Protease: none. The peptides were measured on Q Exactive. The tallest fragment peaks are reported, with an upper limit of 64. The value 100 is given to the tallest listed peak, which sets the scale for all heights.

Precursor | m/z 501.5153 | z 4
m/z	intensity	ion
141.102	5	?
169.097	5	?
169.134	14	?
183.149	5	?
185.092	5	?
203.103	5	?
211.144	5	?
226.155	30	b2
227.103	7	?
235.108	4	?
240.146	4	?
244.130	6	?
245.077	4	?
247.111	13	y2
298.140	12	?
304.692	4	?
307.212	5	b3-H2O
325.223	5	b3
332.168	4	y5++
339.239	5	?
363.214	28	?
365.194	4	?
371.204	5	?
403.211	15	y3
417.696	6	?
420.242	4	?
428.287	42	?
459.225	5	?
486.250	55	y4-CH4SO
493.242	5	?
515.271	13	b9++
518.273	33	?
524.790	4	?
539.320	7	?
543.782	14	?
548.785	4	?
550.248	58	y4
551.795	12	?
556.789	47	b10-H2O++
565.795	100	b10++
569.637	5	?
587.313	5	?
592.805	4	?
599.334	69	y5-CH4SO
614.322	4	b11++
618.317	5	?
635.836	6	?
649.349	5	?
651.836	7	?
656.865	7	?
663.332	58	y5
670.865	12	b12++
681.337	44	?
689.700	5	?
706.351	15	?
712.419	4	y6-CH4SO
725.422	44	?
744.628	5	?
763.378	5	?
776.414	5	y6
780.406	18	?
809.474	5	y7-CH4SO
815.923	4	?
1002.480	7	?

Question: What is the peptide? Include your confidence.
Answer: KPVSQMRMATPLLM(ox)RPM
P(correct): 98%

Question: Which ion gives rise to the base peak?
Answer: What appears at m/z 565.795 is b10++, namely the first 10 residues (KPVSQMRMAT), charge 2+.

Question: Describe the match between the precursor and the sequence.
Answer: The expected m/z is 501.5160, making the error -1.4 ppm.

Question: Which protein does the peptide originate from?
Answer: H-2 class II histocompatibility antigen gamma chain (Cd74, P04441, Mus musculus), residues 85 to 101.